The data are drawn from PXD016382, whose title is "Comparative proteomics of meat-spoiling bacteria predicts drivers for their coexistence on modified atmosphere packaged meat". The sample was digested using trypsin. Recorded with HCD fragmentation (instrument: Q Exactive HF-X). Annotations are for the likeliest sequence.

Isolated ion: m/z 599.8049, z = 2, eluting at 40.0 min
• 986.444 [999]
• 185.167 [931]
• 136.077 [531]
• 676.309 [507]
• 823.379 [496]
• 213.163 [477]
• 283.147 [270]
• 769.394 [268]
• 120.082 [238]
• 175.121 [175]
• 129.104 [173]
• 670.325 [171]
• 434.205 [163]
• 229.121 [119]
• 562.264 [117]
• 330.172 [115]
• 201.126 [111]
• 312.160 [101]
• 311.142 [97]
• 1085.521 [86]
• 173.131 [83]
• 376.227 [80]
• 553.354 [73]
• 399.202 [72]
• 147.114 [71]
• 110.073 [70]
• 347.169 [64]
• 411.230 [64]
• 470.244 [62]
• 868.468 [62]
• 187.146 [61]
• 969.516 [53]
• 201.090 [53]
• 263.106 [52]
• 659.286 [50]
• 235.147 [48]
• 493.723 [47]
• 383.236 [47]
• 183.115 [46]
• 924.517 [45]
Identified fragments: 120.082 F immonium, 136.077 Y immonium, 175.121 y1, 185.167 a2, 213.163 b2, 283.147 internal YF-CO, 311.142 internal YF, 347.169 y3, 376.227 b3, 434.205 y4, 493.723 y8^2, 562.264 y5, 659.286 y6-NH3, 676.309 y6, 823.379 y7, 986.444 y8, 1085.521 y9
ID: LVYFNQSGDR
Estimated confidence: 0.99
Modified residues: none; Formula: C53H79N15O17; Calculated mass: 1197.5778 Da; Precursor error: +14.5 ppm; Backbone bonds with an ion: 8 of 9; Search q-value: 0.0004; Neutral mass: 1197.595 Da